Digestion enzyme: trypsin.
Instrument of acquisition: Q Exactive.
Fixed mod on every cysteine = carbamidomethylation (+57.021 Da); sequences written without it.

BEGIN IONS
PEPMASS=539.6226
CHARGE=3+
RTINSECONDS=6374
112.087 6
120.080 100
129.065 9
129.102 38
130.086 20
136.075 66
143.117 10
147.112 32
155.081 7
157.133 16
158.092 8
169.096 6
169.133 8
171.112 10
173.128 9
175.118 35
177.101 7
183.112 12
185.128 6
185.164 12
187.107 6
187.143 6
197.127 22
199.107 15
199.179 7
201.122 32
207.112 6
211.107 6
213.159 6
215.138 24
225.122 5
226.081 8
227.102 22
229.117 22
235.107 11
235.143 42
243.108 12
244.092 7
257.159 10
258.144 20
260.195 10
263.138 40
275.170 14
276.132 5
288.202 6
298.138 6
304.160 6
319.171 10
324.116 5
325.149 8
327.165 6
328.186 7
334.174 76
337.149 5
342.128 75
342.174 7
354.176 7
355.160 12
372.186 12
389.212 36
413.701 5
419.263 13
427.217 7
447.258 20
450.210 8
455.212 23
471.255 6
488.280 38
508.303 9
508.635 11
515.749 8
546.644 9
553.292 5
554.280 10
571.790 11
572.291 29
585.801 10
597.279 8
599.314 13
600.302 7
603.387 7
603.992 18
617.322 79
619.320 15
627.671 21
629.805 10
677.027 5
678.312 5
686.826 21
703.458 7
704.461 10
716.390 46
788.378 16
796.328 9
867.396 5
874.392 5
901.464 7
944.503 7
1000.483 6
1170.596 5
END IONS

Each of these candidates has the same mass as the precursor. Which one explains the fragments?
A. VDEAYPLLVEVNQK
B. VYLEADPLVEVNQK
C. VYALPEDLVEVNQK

Candidate C.

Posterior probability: 99%
What each peak is: 129.10 -> y(1)-H2O; 130.09 -> y(1)-NH3; 136.08 -> imm. Y; 147.11 -> y(1); 235.14 -> a(2); 257.16 -> y(2)-H2O; 258.14 -> y(2)-NH3; 263.14 -> b(2); 275.17 -> y(2); 324.12 -> internal PED-H2O; 328.19 -> internal DLV; 334.17 -> b(3); 342.13 -> internal PED; 342.17 -> internal VNQ; 372.19 -> y(3)-NH3; 389.21 -> y(3); 419.26 -> a(4); 447.26 -> b(4); 455.21 -> internal LPED; 471.26 -> y(4)-NH3; 488.28 -> y(4); 554.28 -> internal PEDLV; 585.80 -> y(10)(2+); 599.31 -> y(5)-H2O; 617.32 -> y(5); 716.39 -> y(6); 788.38 -> b(7); 901.46 -> b(8); 944.50 -> y(8); 1170.60 -> y(10)